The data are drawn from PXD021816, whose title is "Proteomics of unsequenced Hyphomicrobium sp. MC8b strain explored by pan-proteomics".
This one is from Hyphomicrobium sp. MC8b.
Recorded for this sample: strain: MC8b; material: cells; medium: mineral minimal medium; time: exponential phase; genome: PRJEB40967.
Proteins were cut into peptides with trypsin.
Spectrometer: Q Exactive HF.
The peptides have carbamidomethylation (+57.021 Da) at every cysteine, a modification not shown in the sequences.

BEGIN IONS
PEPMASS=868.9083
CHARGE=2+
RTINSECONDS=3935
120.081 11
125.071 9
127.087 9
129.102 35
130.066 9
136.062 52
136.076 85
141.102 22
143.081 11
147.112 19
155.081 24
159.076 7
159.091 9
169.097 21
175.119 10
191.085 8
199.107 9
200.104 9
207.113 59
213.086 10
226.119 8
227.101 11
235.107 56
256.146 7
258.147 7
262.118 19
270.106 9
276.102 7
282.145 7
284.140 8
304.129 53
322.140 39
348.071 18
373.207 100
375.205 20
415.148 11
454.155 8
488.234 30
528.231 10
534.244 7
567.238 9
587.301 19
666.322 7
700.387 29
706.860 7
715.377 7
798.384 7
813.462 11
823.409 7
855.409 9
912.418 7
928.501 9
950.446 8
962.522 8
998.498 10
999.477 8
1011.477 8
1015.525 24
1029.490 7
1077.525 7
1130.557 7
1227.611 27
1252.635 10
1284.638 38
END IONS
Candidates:
* AYSMGPDSDILVDPEK | 99%
Elemental formula: C75H117N17O28S
Bond coverage: 13 of 15
Observed mass: 1735.802 Da
Annotation:
y3: 373.207
immonium Y: 136.076
a2: 207.113
b2: 235.107
b3-H2O: 304.129
b3: 322.140
y12: 1284.638
y1-H2O: 129.102
y4: 488.234
y6: 700.387
y11: 1227.611
internal GP: 155.081
y9: 1015.525
y1: 147.112
y5: 587.301
internal PE: 227.101
y7: 813.462
internal PDSD: 415.148
internal PD: 213.086
y9-NH3: 998.498
internal PDSDI: 528.231
internal PE-CO: 199.107
y8: 928.501
internal GPD: 270.106
internal GP-CO: 127.087
y2-H2O: 258.147
y10: 1130.557
internal SMG: 276.102